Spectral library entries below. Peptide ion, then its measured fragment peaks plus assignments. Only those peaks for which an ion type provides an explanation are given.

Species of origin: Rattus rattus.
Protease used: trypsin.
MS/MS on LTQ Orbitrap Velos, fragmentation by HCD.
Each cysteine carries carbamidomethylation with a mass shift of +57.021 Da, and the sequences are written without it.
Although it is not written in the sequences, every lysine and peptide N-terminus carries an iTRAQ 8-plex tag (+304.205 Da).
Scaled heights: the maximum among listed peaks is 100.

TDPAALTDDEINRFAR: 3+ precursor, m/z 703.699
112.087 Th, 2 immonium R-NH3
141.102 Th, 7 internal PA-CO
157.108 Th, 2 y1-H2O
158.092 Th, 3 y1-NH3
169.097 Th, 9 internal PA
175.119 Th, 26 y1
215.139 Th, 2 internal LT
217.082 Th, 2 internal TD
240.134 Th, 17 internal PAA
245.077 Th, 2 internal DE
246.156 Th, 3 y2
284.124 Th, 2 internal DPA
305.209 Th, 2 intact tag
332.109 Th, 2 internal TDD
353.219 Th, 3 internal PAAL
355.161 Th, 3 internal DPAA
388.730 Th, 9 y6++
393.225 Th, 7 y3
406.256 Th, 7 b1
444.245 Th, 3 y7-H2O++
453.251 Th, 33 y7++
502.252 Th, 2 y8-NH3++
503.273 Th, 8 b2-H2O
510.764 Th, 36 y8++
521.283 Th, 69 b2
532.299 Th, 2 y4-NH3
549.326 Th, 1 y4
568.278 Th, 3 y9++
569.292 Th, 4 internal PAALTD
618.337 Th, 2 b3
618.801 Th, 3 y10++
646.342 Th, 9 y5-NH3
661.378 Th, 2 a4
675.344 Th, 4 y11++
689.372 Th, 11 b4
697.697 Th, 5 p-H2O+++
710.863 Th, 6 y12++
732.416 Th, 2 a5
742.401 Th, 1 b5-H2O
746.381 Th, 4 y13++
759.427 Th, 6 y6-NH3
760.412 Th, 16 b5
776.455 Th, 2 y6
785.903 Th, 7 y14-H2O++
786.401 Th, 12 y14-NH3++
794.908 Th, 100 y14++
843.913 Th, 2 y15-NH3++
852.420 Th, 3 y15++
873.496 Th, 3 b6
888.469 Th, 5 y7-NH3
905.497 Th, 6 y7
1003.495 Th, 5 y8-NH3
1020.522 Th, 4 y8
1089.572 Th, 1 b8
1118.523 Th, 4 y9-NH3
1219.570 Th, 5 y10-NH3
Match probability: 0.99

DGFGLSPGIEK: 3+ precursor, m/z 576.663
102.055 Th, 2 immonium E
127.087 Th, 10 internal PG-CO
143.118 Th, 14 internal GL-CO
155.082 Th, 58 internal PG
157.098 Th, 10 internal SP-CO
167.083 Th, 2 internal SP-H2O
171.114 Th, 4 internal GL
183.113 Th, 2 internal LS-H2O
185.093 Th, 8 internal SP
201.124 Th, 3 internal LS
224.104 Th, 3 internal SPG-H2O
240.135 Th, 4 internal GLS-H2O
242.114 Th, 13 internal SPG
243.135 Th, 3 internal IE
258.146 Th, 8 internal GLS
268.166 Th, 12 internal PGI
305.211 Th, 8 intact tag
397.210 Th, 5 internal PGIE
420.238 Th, 57 b1
424.263 Th, 8 y5++
449.266 Th, 2 a2
451.317 Th, 43 y1
477.260 Th, 48 b2
562.349 Th, 16 y2-H2O
580.359 Th, 36 y2
596.333 Th, 34 a3
606.315 Th, 4 b3-H2O
624.328 Th, 36 b3
653.354 Th, 6 a4
663.342 Th, 5 b4-H2O
681.350 Th, 100 b4
693.444 Th, 9 y3
732.464 Th, 2 y4-H2O
750.466 Th, 25 y4
766.440 Th, 23 a5
794.435 Th, 20 b5
847.519 Th, 10 y5
853.472 Th, 7 a6
863.456 Th, 14 b6-H2O
881.466 Th, 11 b6
1035.541 Th, 3 b8
Match probability: 0.99

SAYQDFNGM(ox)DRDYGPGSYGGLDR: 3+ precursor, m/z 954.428
101.070 Th, 4 immonium Q
112.087 Th, 13 immonium R-NH3
136.076 Th, 56 immonium Y
155.082 Th, 5 internal GP
157.108 Th, 6 y1-H2O
158.092 Th, 17 y1-NH3
175.119 Th, 100 y1
212.103 Th, 5 internal GPG
228.135 Th, 4 internal GGL
235.108 Th, 5 internal AY
242.113 Th, 5 internal PGS
244.093 Th, 8 internal QD
262.119 Th, 6 internal FN
273.120 Th, 16 y2-NH3
278.112 Th, 4 internal YGG
290.147 Th, 5 y2
292.128 Th, 7 internal YQ
305.210 Th, 4 intact tag
343.162 Th, 5 internal GGLD
364.242 Th, 4 a1
386.203 Th, 4 y3-NH3
392.241 Th, 38 b1
407.155 Th, 8 internal YQD
435.284 Th, 8 a2
443.227 Th, 3 y4-NH3
445.265 Th, 16 b2-H2O
460.253 Th, 6 y4
463.278 Th, 27 b2
500.244 Th, 6 y5-NH3
517.271 Th, 15 y5
598.350 Th, 12 a3
626.342 Th, 13 b3
663.312 Th, 5 y6-NH3
680.338 Th, 14 y6
698.323 Th, 7 y13-NH3++
706.831 Th, 22 y13++
754.400 Th, 7 b4
764.348 Th, 8 y14++
767.375 Th, 6 y7
824.383 Th, 8 y8
869.424 Th, 18 b5
921.445 Th, 19 y9
961.433 Th, 4 y10-NH3
978.463 Th, 23 y10
1123.516 Th, 4 y11-H2O
1141.526 Th, 33 y11
1238.531 Th, 6 y12-H2O
1239.539 Th, 7 y12-NH3
1240.527 Th, 4 y12-NH3 isotope
1256.558 Th, 6 y12
1257.544 Th, 4 y12 isotope
Match probability: 0.99

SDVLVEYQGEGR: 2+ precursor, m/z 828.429
101.071 Th, 11 immonium Q
102.055 Th, 9 immonium E
112.087 Th, 15 immonium R-NH3
136.076 Th, 61 immonium Y
158.092 Th, 47 y1-NH3
175.119 Th, 35 y1
215.115 Th, 19 y2-NH3
232.140 Th, 46 y2
297.120 Th, 5 internal QGE-H2O
315.130 Th, 5 internal QGE
328.187 Th, 11 internal DVL
342.201 Th, 8 internal LVE
349.148 Th, 7 internal YQG
392.182 Th, 3 internal VEY
392.241 Th, 16 b1
401.175 Th, 6 y4-NH3
418.204 Th, 10 y4
489.257 Th, 11 b2-H2O
507.268 Th, 100 b2
529.236 Th, 4 y5-NH3
578.342 Th, 7 a3
606.336 Th, 30 b3
691.422 Th, 3 a4
709.326 Th, 11 y6
719.422 Th, 16 b4
Match probability: 0.99

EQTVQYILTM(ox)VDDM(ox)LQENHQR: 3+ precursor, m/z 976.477
101.071 Th, 12 immonium Q
110.071 Th, 9 immonium H
136.076 Th, 84 immonium Y
158.093 Th, 3 y1-NH3
173.129 Th, 3 internal TV-CO
175.119 Th, 20 y1
197.129 Th, 3 internal LT-H2O
201.124 Th, 3 internal TV
215.139 Th, 4 internal LT
219.116 Th, 7 internal M(ox)V-CO
228.134 Th, 6 internal VQ
247.109 Th, 7 internal M(ox)V
249.090 Th, 9 internal TM(ox)
249.159 Th, 9 internal YI-CO
252.112 Th, 5 internal NH
263.070 Th, 3 internal DM(ox)
264.135 Th, 7 internal QY-CO
277.154 Th, 4 internal YI
286.152 Th, 7 y2-NH3
292.130 Th, 8 internal QY
303.178 Th, 18 y2
305.210 Th, 6 intact tag
329.182 Th, 5 internal QTV
378.098 Th, 4 internal DDM(ox)
405.214 Th, 3 internal QYI
406.256 Th, 3 a1
423.209 Th, 6 y3-NH3
434.252 Th, 49 b1
440.240 Th, 12 y3
534.317 Th, 4 a2
537.255 Th, 5 y4-NH3
554.279 Th, 24 y4
562.310 Th, 35 b2
635.363 Th, 7 a3
645.348 Th, 41 b3-H2O
663.358 Th, 53 b3
683.322 Th, 18 y5
734.432 Th, 10 a4
744.416 Th, 12 b4-H2O
762.427 Th, 41 b4
794.353 Th, 7 y6-NH3
811.379 Th, 17 y6
862.495 Th, 7 a5
890.485 Th, 100 b5
924.464 Th, 11 y7
1007.498 Th, 15 y8-CH4SO
1025.555 Th, 8 a6
1036.532 Th, 3 b6-NH3
1053.550 Th, 39 b6
1122.524 Th, 10 y9-CH4SO
1166.637 Th, 7 b7
1237.543 Th, 6 y10-CH4SO
1336.616 Th, 5 y11-CH4SO
Match probability: 0.99

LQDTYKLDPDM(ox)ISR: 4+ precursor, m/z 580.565
101.071 Th, 10 immonium Q
136.076 Th, 56 immonium Y
175.119 Th, 11 y1
245.124 Th, 5 y2-NH3
262.151 Th, 5 y2
305.209 Th, 32 intact tag
328.113 Th, 2 internal DPD
335.680 Th, 8 y6-CH4SO++
336.177 Th, 2 y6-CH4SO++ isotope
360.119 Th, 3 internal PDM(ox)
367.678 Th, 19 y6++
375.234 Th, 5 y3
390.295 Th, 8 a1
418.293 Th, 65 b1
458.272 Th, 39 y4-CH4SO
518.353 Th, 3 a2
522.270 Th, 13 y4
546.350 Th, 21 b2
573.297 Th, 13 y5-CH4SO
637.297 Th, 10 y5
644.350 Th, 3 b3-NH3
661.371 Th, 27 b3
665.886 Th, 6 y9-CH4SO++
670.351 Th, 100 y6-CH4SO
670.876 Th, 2 b6-NH3++
679.398 Th, 18 b6++
697.879 Th, 5 y9++
734.350 Th, 57 y6
744.414 Th, 17 b4-H2O
762.429 Th, 14 b4
785.377 Th, 7 y7-CH4SO
793.450 Th, 6 b8++
793.965 Th, 2 b8++ isotope
812.442 Th, 2 internal DTYK
824.484 Th, 6 internal YKLD
849.372 Th, 10 y7
898.461 Th, 6 y8-CH4SO
962.461 Th, 5 y8
Match probability: 0.99